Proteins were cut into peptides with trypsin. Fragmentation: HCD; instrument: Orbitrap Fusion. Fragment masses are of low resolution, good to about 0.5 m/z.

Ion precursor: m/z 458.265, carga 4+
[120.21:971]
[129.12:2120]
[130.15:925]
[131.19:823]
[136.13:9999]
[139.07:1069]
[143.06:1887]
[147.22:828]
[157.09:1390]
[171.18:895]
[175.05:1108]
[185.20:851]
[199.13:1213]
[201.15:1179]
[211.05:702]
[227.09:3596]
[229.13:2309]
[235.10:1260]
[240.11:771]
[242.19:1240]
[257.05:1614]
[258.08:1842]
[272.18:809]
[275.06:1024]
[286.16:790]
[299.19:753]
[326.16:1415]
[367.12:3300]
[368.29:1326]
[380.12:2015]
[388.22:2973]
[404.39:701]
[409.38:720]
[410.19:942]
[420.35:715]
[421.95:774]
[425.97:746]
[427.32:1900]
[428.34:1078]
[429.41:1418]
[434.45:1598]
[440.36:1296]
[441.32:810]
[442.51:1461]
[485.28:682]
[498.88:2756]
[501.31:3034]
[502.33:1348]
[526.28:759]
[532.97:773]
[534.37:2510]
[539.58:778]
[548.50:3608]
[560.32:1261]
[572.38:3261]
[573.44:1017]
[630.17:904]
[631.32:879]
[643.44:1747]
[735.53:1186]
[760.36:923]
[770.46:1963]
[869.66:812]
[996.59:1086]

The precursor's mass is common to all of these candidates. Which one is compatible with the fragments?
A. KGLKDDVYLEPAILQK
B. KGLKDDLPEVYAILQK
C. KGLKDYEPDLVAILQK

KGLKDDLPEVYAILQK (B). How many b and y ions match? 11 for A, 18 for B and 13 for C.

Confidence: 0.99
Annotation: y1-H2O at 129.12; Y immonium at 136.13; y1 at 147.22; y2 at 275.06; b3 at 299.19; y3 at 388.22; b4-H2O at 409.38; b11+++ at 420.35; b4 at 427.32; b8++ at 434.45; b9++ at 498.88; y4 at 501.31; y4 isotope at 502.33; b10++ at 548.50; y5 at 572.38; y5 isotope at 573.44; b11++ at 630.17; y6 at 735.53; b7 at 770.46; b9 at 996.59